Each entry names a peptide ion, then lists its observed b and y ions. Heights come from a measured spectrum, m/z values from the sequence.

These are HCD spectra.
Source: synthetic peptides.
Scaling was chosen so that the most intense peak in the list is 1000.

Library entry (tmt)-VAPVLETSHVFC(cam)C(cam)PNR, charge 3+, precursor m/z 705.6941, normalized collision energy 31
<peaks>
175.119/30 y1
329.239/30 b1
386.215/30 y3
400.276/60 b2
545.240/90 y8²⁺
546.245/30 y4
582.335/160 b9²⁺
588.755/40 y9²⁺
596.397/130 b4
631.869/130 b10²⁺
639.279/50 y10²⁺
705.403/1000 b11²⁺
709.481/80 b5
760.343/20 y12²⁺
785.418/20 b12²⁺
838.524/70 b6
853.344/360 y6
858.403/30 y14²⁺
865.434/20 b13²⁺
893.922/30 y15²⁺
939.571/50 b7
952.413/200 y7
970.982/20 b15²⁺
1026.603/140 b8
1089.472/80 y8
1176.504/50 y9
1277.551/20 y10
1406.594/10 y11
</peaks>

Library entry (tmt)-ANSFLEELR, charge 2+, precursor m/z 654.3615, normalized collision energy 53
<peaks>
175.119/1000 y1
288.203/590 y2
301.207/360 b1
415.250/450 b2
417.246/90 y3
502.282/740 b3
546.288/30 y4
649.351/400 b4
659.372/20 y5
762.435/110 b5
806.441/20 y6
891.477/30 b6
893.473/10 y7
</peaks>

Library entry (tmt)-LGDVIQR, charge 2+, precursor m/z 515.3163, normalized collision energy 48
<peaks>
175.119/320 y1
303.178/50 y2
343.254/50 b1
400.276/40 b2
416.262/30 y3
515.303/1000 b3
614.371/180 b4
687.378/40 y6
727.455/30 b5
</peaks>